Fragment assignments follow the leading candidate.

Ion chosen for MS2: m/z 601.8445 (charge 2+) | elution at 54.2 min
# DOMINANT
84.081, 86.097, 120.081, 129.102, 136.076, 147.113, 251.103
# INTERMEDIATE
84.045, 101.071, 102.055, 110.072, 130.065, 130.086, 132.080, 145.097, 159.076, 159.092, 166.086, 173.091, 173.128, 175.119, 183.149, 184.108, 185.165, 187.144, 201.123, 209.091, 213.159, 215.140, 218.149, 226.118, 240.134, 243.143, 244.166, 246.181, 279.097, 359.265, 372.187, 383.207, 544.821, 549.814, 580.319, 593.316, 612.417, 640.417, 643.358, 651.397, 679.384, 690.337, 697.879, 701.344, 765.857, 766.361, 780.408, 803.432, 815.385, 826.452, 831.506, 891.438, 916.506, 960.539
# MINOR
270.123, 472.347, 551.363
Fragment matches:
  147.113 y_1 +K
  246.181 y_2 +V
  359.265 y_3 +L
  472.347 y_4 +I
  831.506 y_7 +MLD
  960.539 y_8 +E
  544.821 y_9^2+ +K
  243.143 b_2 +NK
  372.187 b_3 +E
  129.102 y_1-H2O
  130.086 y_1-NH3
  226.118 b_2-NH3
  84.045 imm. E-H2O
  84.081 imm. K-NH3
  86.097 imm. L/I
  102.055 imm. E
Shortlist:
* NKEMLDILVK, high
Formula: C53H95N13O16S; Precursor error: +0.3 ppm; Protein match: Rho GTPase-activating protein 10 (Arhgap10, Q6Y5D8); Location: 506-515; Neutral mass: 1201.674 Da

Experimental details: The analysed material came from Mus musculus. Conditions of this sample: strain: NRAS-mutated mouse melanoma cells; material: cultured melanoma cells; medium: HAM F-12 with 10% fetal bovine serum; extract: anti-ARAF immunoprecipitation, on-bead tryptic digest. The proteins underwent trypsin digestion. These are HCD spectra acquired on Q Exactive HF-X.